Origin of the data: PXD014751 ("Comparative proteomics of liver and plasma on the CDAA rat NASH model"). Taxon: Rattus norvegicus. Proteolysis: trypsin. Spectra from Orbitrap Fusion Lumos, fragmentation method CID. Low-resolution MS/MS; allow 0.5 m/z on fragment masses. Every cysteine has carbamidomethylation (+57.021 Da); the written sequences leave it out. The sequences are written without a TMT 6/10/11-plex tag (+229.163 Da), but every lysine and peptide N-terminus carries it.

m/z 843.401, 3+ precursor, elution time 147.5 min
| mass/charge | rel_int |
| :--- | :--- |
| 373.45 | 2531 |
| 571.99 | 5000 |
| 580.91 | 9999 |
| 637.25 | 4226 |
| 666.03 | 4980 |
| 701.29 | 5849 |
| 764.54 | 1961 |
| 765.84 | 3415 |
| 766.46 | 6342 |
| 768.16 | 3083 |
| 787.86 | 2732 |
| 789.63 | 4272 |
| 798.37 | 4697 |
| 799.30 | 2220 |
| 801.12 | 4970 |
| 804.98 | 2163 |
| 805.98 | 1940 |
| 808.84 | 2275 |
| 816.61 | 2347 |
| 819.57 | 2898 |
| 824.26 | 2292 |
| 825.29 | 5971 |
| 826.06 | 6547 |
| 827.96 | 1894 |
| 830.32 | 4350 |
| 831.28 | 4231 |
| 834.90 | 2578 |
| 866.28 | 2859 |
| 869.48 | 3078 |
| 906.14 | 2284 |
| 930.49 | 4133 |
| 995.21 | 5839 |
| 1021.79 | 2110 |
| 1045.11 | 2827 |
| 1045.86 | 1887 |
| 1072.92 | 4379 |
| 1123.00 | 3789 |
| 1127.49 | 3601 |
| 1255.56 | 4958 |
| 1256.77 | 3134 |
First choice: TFEHVTSEIGAEEAEEVGVEH
Chance of being right: 99%
Mods: only the fixed ones
Chemical formula: C106[13C]4H167N26[15N]O41
Monoisotopic mass: 2527.1917 Da
Share of listed intensity explained: 48%
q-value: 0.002
Protein match: Proteasome 26S subunit, non-ATPase 7 (Psmd7, D4AEH3)
Residues: 160-180
Protein's organism: Rattus norvegicus
Measured neutral mass: 2527.181 Da
Cleavage: one end was not made by the enzyme
Peaks accounted for:
580.91,b8^2+
637.25,b9^2+
666.03,b10^2+
701.29,b11^2+
765.84,b12^2+
798.37,y7
799.30,y7 13C
830.32,b13^2+
866.28,b14^2+
869.48,y8
930.49,b15^2+
995.21,b16^2+
1072.92,b18^2+
1123.00,b19^2+
1127.49,y10
1255.56,y12